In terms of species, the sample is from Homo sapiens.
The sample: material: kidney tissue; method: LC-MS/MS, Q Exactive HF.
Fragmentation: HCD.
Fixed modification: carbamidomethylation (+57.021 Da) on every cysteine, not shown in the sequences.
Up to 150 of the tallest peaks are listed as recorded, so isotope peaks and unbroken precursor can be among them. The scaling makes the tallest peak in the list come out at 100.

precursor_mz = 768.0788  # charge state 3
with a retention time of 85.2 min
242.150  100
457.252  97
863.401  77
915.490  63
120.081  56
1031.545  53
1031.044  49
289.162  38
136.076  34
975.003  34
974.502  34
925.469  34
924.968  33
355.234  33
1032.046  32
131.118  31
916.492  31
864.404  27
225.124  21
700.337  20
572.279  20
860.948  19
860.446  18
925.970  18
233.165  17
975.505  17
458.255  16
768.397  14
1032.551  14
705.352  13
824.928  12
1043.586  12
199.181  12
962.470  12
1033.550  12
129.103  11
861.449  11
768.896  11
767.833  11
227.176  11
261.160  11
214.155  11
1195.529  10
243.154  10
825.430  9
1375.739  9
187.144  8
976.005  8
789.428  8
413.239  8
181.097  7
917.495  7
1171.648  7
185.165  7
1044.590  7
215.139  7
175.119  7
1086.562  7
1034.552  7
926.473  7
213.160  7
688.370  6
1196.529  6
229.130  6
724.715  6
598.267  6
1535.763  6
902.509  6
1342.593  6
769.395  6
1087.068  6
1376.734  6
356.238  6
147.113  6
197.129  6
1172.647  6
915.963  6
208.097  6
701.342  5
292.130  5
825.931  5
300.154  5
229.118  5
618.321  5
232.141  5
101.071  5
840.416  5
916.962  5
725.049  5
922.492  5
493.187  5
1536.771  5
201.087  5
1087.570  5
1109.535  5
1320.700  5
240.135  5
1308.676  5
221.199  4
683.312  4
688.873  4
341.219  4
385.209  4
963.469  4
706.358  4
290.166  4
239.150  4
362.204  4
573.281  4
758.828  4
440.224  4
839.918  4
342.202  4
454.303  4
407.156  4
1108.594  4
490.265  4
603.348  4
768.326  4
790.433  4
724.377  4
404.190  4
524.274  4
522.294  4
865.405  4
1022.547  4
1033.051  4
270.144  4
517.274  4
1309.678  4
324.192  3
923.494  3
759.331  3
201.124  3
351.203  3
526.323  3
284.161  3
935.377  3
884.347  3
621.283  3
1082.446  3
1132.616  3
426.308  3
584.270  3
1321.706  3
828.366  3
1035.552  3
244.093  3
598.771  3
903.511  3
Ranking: {"IQLVEALCGFQKPISTLDNR": "high, 99%"}
Formula: C101H168N28O31S
Share of listed intensity explained: 58%
Backbone bonds with an ion: 16 of 19
Source protein: DnaJ homolog subfamily A member 1 (DNAJA1, P31689)
Position in protein: 264-283
Taxon: Homo sapiens
Measured neutral mass: 2301.215 Da
Order taken from the database: I1-Q2, G9-F10, P13-I14
Peaks accounted for: 101.071 is immonium Q, 120.081 is immonium F, 175.119 is y1, 185.165 is internal LV-CO, 187.144 is internal TL-CO, 197.129 is internal TL-H2O, 201.087 is internal EA, 201.124 is internal IS, 213.160 is internal LV, 214.155 is a2, 215.139 is internal TL, 225.124 is b2-NH3, 229.118 is internal VE, 242.150 is b2, 243.154 is b2 13C, 289.162 is y2, 290.166 is y2 13C, 300.154 is internal VEA, 324.192 is internal LVE-H2O, 341.219 is internal QLV, 342.202 is internal LVE, 355.234 is b3, 356.238 is b3 13C, 404.190 is y3, 413.239 is internal LVEA, 426.308 is a4, 454.303 is b4, 493.187 is internal CGFQ, 517.274 is y4, 522.294 is y9++, 618.321 is y5, 688.370 is y12++, 688.873 is y12++ 13C, 705.352 is y6, 706.358 is y6 13C, 824.928 is y14++, 825.430 is y14++ 13C, 825.931 is y14++ 13C2, 860.446 is y15++, 860.948 is y15++ 13C, 861.449 is y15++ 13C2, 915.490 is y8, 915.963 is y16-H2O++, 916.492 is y8 13C, 917.495 is y8 13C2, 924.968 is y16++, 925.469 is y16++ 13C, 925.970 is y16++ 13C2, 926.473 is y16++ 13C3, 974.502 is y17++, 975.003 is y17++ 13C, 975.505 is y17++ 13C2, 976.005 is y17++ 13C3, 1031.044 is y18++, 1031.545 is y18++ 13C, 1032.046 is y18++ 13C2, 1032.551 is y18++ 13C3, 1043.586 is y9, 1044.590 is y9 13C, 1086.562 is y19-NH3++, 1087.068 is y19-NH3++ 13C, 1087.570 is y19-NH3++ 13C2, 1171.648 is y10, 1172.647 is y10 13C, 1375.739 is y12, 1376.734 is y12 13C, 1535.763 is y13, 1536.771 is y13 13C